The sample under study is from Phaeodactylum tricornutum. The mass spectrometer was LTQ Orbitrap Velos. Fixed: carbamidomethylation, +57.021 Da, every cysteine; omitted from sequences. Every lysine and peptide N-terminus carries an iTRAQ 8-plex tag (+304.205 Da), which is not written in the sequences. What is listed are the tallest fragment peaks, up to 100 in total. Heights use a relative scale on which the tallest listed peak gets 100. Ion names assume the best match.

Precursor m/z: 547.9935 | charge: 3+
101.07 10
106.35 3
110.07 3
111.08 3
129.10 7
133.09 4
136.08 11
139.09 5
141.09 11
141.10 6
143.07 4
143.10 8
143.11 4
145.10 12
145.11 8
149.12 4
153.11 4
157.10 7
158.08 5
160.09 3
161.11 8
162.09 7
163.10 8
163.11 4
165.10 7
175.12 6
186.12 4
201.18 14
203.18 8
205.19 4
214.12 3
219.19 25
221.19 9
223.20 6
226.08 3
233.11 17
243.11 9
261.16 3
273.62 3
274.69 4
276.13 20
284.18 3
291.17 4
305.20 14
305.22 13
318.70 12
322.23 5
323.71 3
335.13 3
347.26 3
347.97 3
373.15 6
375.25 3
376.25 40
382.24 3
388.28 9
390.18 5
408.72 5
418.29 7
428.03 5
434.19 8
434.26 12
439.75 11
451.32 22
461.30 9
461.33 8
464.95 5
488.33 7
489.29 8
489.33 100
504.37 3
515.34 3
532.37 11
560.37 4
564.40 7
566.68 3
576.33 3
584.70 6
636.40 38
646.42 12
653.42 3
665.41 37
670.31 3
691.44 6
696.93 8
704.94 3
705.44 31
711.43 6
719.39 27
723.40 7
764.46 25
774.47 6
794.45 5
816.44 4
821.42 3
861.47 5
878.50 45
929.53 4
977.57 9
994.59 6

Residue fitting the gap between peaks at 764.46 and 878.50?
The gap equals 114.04 and corresponds to asparagine (N), which has a residue mass of 114.04.

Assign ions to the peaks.
y2	233.11
y3	665.41
b1	376.25
b2	489.33
b3	636.40
b4	764.46
b5	878.50
b6	977.57
b7²⁺	705.44
b5-NH3	861.47
b7-NH3²⁺	696.93
a2	461.33
FQN internal	390.18
NVK internal	646.42
QNVK internal	774.47
imm(Q)	101.07
whole tag	305.22

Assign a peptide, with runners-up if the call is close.
AIFQNVKVD (confidence 0.99)

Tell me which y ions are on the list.
y2 and y3.

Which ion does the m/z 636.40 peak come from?
That's b3 at m/z 636.40, in other words the first 3 residues (AIF), charge 1+.

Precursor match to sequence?
The computed m/z is 547.9976; the error is therefore -7.6 ppm.

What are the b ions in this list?
b1, b2, b3, b4, b5, b6 and b7.